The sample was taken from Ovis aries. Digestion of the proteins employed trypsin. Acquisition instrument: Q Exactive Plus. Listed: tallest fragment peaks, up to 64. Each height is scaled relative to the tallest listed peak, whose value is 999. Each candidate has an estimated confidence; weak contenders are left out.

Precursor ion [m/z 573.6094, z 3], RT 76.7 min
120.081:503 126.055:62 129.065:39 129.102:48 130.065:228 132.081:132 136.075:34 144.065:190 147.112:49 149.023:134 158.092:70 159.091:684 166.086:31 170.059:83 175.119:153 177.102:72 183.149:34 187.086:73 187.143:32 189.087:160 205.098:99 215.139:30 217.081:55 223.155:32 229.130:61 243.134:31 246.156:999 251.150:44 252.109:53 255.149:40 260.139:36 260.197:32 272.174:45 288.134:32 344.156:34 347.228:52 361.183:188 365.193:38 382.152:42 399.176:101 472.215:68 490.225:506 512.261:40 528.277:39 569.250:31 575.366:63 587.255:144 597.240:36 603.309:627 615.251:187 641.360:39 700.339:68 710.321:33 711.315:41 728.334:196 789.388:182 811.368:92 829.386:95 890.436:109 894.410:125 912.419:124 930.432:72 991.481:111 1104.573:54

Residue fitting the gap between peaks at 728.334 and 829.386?
gap=101.052; residue=threonine (T); residue mass=101.048

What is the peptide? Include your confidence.
DTFNHLTTWLEDAR [secure]

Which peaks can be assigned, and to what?
immonium F (120.08), y1-NH3 (158.09), immonium W (159.09), y1 (175.12), LT-CO internal (187.14), a2 (189.09), LT internal (215.14), b2 (217.08), HL-CO internal (223.16), y2-NH3 (229.13), LE internal (243.13), y2 (246.16), HL internal (251.15), NH internal (252.11), TW-CO internal (260.14), TW internal (288.13), y3-NH3 (344.16), y3 (361.18), NHL internal (365.19), FNH internal (399.18), y4-H2O (472.22), y4 (490.23), FNHL internal (512.26), a5 (587.26), b5-H2O (597.24), y5 (603.31), b5 (615.25), a6 (700.34), b6-H2O (710.32), b6-NH3 (711.32), b6 (728.33), y6 (789.39), b7-H2O (811.37), b7 (829.39), y7 (890.44), b8-H2O (912.42), b8 (930.43), y8 (991.48), y9 (1104.57)

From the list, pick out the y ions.
y1, y2, y3, y4, y5, y6, y7, y8 and y9.

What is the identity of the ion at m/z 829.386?
The signal at m/z 829.386 is annotated b7: the first 7 residues (DTFNHLT), charge 1+.